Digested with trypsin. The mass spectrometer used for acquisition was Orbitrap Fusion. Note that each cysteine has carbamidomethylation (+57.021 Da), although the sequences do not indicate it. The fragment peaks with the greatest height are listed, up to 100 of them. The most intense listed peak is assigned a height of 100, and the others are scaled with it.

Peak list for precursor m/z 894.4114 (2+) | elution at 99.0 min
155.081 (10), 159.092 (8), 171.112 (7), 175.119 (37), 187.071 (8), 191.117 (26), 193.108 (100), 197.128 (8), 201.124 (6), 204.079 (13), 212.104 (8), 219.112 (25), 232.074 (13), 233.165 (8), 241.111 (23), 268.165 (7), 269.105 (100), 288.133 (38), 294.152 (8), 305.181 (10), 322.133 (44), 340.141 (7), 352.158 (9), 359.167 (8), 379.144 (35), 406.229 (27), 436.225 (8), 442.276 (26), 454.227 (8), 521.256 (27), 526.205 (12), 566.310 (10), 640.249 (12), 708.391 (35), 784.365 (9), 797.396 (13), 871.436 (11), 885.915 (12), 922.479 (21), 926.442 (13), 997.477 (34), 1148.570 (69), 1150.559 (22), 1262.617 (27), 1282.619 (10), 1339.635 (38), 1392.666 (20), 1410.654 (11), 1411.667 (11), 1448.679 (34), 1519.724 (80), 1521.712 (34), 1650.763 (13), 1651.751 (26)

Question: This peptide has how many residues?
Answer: Number of residues: 15.

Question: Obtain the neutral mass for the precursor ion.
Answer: Applying (m/z − 1.00728) × 2 yields 1786.808 Da.

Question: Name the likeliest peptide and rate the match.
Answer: HMAGENPENIELMFR 99%

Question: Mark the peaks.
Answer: y1+ (175.119), internal GE (187.071), internal NP (212.104), a2+ (241.111), b2+ (269.105), b3-H2O+ (322.133), b3+ (340.141), internal PENI (454.227), b5+ (526.205), y4+ (566.310), b6+ (640.249), y7+ (922.479), y9+ (1148.570), y10+ (1262.617), y12+ (1448.679), y13+ (1519.724), y14+ (1650.763)